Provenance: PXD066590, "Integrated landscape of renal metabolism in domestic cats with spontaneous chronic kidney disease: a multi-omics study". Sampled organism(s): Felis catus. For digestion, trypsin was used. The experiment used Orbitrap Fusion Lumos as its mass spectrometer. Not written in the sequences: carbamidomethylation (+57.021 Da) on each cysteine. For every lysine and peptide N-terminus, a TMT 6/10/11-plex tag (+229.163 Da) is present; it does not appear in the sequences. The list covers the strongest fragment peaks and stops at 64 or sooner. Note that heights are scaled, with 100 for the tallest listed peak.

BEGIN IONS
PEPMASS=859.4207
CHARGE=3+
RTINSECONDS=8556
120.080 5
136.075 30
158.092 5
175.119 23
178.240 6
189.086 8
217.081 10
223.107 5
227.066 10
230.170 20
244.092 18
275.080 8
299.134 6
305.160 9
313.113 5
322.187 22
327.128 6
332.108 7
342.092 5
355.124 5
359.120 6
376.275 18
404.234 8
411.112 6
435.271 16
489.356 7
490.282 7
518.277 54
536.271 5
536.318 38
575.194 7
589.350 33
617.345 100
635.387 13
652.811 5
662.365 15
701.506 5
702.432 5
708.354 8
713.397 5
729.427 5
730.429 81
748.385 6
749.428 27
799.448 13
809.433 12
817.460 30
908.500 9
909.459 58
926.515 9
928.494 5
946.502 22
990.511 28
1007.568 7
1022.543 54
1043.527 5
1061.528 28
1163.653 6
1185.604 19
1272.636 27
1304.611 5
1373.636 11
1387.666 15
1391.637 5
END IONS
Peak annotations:
120.080,Imm-F
136.075,Imm-Y
158.092,y(1)-NH3
175.119,y(1)
189.086,int(SE-CO)
217.081,int(SE)
230.170,tag ion
244.092,int(DQ)
275.080,int(CN)
305.160,y(2)-NH3
322.187,y(2)
332.108,int(SED)
359.120,int(DQD)
404.234,b(2)
435.271,y(3)
490.282,a(3)
518.277,b(3)
536.318,y(4)
589.350,a(4)
617.345,b(4)
635.387,y(5)
702.432,a(5)
713.397,b(5)-NH3
730.429,b(5)
749.428,y(6)
799.448,b(6)-H2O
817.460,b(6)
909.459,y(7)
928.494,b(7)-H2O
946.502,b(7)
1022.543,y(8)
1043.527,b(8)-H2O
1061.528,b(8)
1185.604,y(9)
1272.636,y(10)
1304.611,b(10)
1373.636,b(11)-H2O
1387.666,y(11)
1391.637,b(11)
Match: SSNVLSEDQDSYLCNVTLFR 0.99
Chemical formula: C107[13C]4H175N28[15N]O39S
Theoretical neutral mass: 2575.2427 Da
Intensity explained: 80%
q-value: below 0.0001
Source protein: V-type proton ATPase subunit C (ATP6V1C1, A0ABI7Y5Y2)
Measured neutral mass: 2575.240 Da
Looks chimeric with: GM(+15.99)SLNLEPDNVGVVVFGNDK (3+, m/z 860.12): y(1) 376.275, y(4) 662.365, b(5) 748.385, y(5) 809.433, y(6) 908.500, b(7) 990.511, y(7) 1007.568, y(9) 1163.653